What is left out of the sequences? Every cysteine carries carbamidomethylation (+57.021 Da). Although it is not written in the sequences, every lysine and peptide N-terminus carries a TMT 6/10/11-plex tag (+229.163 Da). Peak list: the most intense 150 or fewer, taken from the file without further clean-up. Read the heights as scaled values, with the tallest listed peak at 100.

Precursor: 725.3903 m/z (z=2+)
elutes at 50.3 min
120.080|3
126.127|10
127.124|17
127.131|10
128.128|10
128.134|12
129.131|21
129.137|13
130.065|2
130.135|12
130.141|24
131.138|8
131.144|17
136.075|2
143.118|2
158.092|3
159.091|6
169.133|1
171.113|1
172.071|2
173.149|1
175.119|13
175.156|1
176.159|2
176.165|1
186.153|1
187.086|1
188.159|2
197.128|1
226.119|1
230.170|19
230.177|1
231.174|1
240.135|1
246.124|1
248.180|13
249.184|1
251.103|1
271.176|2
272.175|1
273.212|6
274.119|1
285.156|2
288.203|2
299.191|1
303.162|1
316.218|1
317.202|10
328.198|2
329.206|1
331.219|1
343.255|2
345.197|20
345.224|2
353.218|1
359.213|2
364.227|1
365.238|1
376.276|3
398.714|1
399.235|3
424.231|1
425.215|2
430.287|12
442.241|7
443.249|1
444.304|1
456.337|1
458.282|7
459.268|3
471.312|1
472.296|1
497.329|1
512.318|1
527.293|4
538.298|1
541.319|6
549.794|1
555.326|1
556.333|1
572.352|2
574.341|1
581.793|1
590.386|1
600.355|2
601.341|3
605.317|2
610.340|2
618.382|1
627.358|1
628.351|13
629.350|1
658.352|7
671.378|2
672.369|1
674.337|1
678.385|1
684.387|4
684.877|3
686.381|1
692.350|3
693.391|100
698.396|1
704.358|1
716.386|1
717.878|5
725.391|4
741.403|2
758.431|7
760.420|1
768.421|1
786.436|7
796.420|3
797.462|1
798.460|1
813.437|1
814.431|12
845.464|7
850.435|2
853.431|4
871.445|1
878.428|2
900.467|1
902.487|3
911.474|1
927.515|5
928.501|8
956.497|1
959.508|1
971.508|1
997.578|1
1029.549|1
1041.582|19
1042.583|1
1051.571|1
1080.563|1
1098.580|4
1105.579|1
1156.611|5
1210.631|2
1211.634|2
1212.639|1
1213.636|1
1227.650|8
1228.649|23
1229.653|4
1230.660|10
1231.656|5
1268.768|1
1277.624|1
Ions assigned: {"693.391": "precursor-CH4SO++", "130.141": "tag reporter", "129.131": "tag reporter", "345.197": "b1", "1041.582": "y9-CH4SO", "230.170": "intact tag", "131.144": "tag reporter", "127.124": "tag reporter", "175.119": "y1", "129.137": "tag reporter", "628.351": "b4-CH4SO", "130.135": "tag reporter", "128.134": "tag reporter", "430.287": "a2", "814.431": "b5-CH4SO", "317.202": "a1", "128.128": "tag reporter", "127.131": "tag reporter", "126.127": "tag reporter", "131.138": "tag reporter", "928.501": "y8-CH4SO", "845.464": "y7", "442.241": "y4-NH3", "458.282": "b2", "758.431": "y6", "541.319": "b3-CH4SO", "159.091": "imm. W", "927.515": "b6-CH4SO", "1098.580": "b8-CH4SO", "725.391": "precursor++", "158.092": "y1-NH3", "692.350": "b4", "459.268": "y4", "285.156": "ING internal", "605.317": "b3", "345.224": "y3", "572.352": "y5", "741.403": "y6-NH3", "328.198": "y3-NH3", "288.203": "y2", "850.435": "a5", "271.176": "y2-NH3", "878.428": "b5", "629.350": "b4-CH4SO iso1", "555.326": "y5-NH3", "443.249": "y4-NH3 iso1", "716.386": "precursor-H2O++", "1042.583": "y9-CH4SO iso1", "1105.579": "y9", "674.337": "b4-H2O", "231.174": "intact tag iso1"}
Peptide matches: {"DLM(ox)SWINGIR": "99%"}
Mods: oxidation on M3
Molecular formula: C61[13C]4H105N16[15N]O18S
Share of listed intensity explained: 68%
Backbone bonds with an ion: 9 of 9
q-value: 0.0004
Measured neutral mass: 1448.766 Da

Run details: Material from Rattus norvegicus was analysed. Conditions of this sample: material: whole brain. Digest: trypsin. Instrument used: Orbitrap Fusion. Fragmentation used: HCD.